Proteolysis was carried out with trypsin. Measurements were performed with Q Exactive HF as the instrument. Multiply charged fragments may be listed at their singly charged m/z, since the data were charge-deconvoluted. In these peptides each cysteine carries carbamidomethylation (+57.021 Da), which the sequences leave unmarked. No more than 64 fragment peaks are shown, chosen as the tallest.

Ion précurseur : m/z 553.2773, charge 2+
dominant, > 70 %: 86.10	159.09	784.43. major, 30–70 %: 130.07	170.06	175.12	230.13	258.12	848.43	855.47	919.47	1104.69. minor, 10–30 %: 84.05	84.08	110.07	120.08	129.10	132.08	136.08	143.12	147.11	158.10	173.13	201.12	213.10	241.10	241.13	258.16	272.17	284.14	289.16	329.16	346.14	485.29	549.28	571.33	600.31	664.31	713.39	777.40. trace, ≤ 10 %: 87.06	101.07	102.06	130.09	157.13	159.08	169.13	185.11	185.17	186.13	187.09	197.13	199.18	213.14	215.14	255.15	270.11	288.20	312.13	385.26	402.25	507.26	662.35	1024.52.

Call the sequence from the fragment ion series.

The 2+ precursor at m/z 553.2773 corresponds to a neutral mass of 1104.540 Da.

y ladder (C-terminus first), start = water + proton (19.018):
y1 175.12: +156.10 = R
y2 289.16: +114.04 = N
y3 402.25: +113.09 = L/I
y4 549.28: +147.03 = M(+15.99)
y5 664.31: +115.03 = D
y6 777.40: +113.09 = L/I
y7 848.43: +71.03 = A
y8 919.47: +71.04 = A
Delta mass, final y ion to intact peptide (MH+): 186.08 = W

Reading from the N-terminal end, the b series starts at a proton (1.007):
b2 258.12: +257.11 = a gap that may be A + W, or E + Q (this step gives no order)
b3 329.16: +71.04 = A

The matched sequence, WAALDM(ox)INR, has a theoretical mass of 1104.539 Da. The steps do not tell L from I, so the letters chosen there are not shown by the ladders.

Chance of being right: 0.99
Fragment annotation: 86.10 is imm L/I, 87.06 is imm N, 159.09 is imm W, 175.12 is y1, 230.13 is a2, 258.12 is b2, 289.16 is y2, 329.16 is b3, 402.25 is y3, 485.29 is y4-CH4SO, 549.28 is y4, 600.31 is y5-CH4SO, 664.31 is y5, 713.39 is y6-CH4SO, 777.40 is y6, 784.43 is y7-CH4SO, 848.43 is y7, 855.47 is y8-CH4SO, 919.47 is y8